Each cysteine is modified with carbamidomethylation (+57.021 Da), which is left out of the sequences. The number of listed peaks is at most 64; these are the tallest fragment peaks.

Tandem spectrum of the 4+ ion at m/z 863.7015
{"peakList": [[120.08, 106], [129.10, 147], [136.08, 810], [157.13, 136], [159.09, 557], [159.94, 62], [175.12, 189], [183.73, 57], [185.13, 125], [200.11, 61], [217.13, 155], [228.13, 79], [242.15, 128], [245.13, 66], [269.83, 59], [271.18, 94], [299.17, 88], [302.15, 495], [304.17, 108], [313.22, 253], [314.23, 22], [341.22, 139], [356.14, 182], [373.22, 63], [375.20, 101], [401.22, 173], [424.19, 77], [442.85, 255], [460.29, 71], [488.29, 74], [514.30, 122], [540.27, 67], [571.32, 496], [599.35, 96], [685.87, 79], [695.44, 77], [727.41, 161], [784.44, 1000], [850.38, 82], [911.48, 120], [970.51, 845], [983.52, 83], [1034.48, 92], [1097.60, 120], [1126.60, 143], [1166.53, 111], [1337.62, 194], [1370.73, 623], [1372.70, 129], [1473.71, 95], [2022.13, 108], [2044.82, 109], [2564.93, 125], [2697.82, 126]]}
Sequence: AIGVFPYYAPEEIAYAAGVVPFGVWGGVGPIER
P(correct): 90%
Alternatives: -
Mods: none | Mass error: +3.4 ppm | Share of listed intensity explained: 78% | Cleavages seen: 15 of 32 | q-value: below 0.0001 | Order not shown by the fragments: A1-I2, P6-Y8, A9-E12, I13-V20, P21-F22, G23-V24, G27-V28, P30-I31
Peak annotations:
120.08: imm(F)
136.08: imm(Y)
157.13: a2
159.09: imm(W)
175.12: y1
185.13: b2
200.11: int. AAG
217.13: int. FP-28
228.13: int. AGV
242.15: b3
245.13: int. FP
299.17: int. AAGV
302.15: int. PFG
304.17: y2
313.22: a4
341.22: b4
356.14: int. PEE
401.22: int. GVFP
424.19: int. PYY
460.29: a5
488.29: b5
514.30: y4
571.32: y5
685.87: y13^2+
727.41: y7
784.44: y8
911.48: b8
970.51: y9
1126.60: y11
1337.62: b12
1370.73: y13

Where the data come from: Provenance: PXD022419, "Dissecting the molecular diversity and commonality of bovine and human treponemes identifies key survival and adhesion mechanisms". Digestion was done with trypsin. Instrument of acquisition: Q Exactive.